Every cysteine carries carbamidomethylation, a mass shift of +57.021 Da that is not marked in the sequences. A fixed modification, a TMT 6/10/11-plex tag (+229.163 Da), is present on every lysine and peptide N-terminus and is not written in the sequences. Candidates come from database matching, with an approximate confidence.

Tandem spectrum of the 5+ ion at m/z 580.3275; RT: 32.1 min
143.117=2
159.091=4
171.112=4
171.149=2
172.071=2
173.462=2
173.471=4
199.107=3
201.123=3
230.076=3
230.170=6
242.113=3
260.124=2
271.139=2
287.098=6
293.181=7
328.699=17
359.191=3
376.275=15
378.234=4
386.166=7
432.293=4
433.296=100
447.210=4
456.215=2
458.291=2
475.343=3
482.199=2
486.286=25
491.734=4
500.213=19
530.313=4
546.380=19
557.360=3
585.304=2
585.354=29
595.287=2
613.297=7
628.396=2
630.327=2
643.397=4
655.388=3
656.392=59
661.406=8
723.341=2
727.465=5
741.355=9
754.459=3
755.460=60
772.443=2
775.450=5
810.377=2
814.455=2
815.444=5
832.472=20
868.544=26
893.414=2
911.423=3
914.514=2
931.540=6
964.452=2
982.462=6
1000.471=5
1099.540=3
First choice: AGQVAVIPTWDLQSTAVVGNDLGK, probability 0.99
Mods: only the fixed ones
Formula: C124[13C]8H215N31[15N]2O39
Precursor mass error: -1.8 ppm
Bonds covered: 12 of 23
Protein's organism: Chaetomium thermophilum
Residues the ladder does not order: A1-Q3, P8-V17
Assigned peaks: 376.275 is y1, 433.296 is y2, 546.380 is y3, 661.406 is y4, 775.450 is y5, 832.472 is y6, 931.540 is y7, 486.286 is b3, 585.354 is b4, 656.392 is b5, 755.460 is b6, 868.544 is b7, 643.397 is y4-H2O, 814.455 is y6-H2O, 815.444 is y6-NH3, 914.514 is y7-NH3, 458.291 is a3, 557.360 is a4, 628.396 is a5, 727.465 is a6, 143.117 is VA-CO internal, 171.112 is VA internal, 172.071 is GN internal, 199.107 is PT internal, 230.076 is ND internal, 242.113 is STA-H2O internal, 260.124 is STA internal, 271.139 is VGN internal, 287.098 is GND internal, 359.191 is STAV internal, 386.166 is VGND internal, 500.213 is PTWD internal, 613.297 is PTWDL internal, 741.355 is PTWDLQ internal, 159.091 is W immonium, 230.170 is intact tag

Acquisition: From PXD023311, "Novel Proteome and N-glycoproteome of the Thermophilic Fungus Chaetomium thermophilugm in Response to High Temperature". Species: Thermochaetoides thermophila. Conditions of this sample: strain: CGMCC 3.17990; material: mycelium; medium: CCM medium; time: 3 days growth; temperature: 30, 50 and 55 °C mixed in one TMT set; fraction: 11. Enzymatic digestion was performed using trypsin. The measurements used Q Exactive Plus as the mass spectrometer and HCD for fragmentation.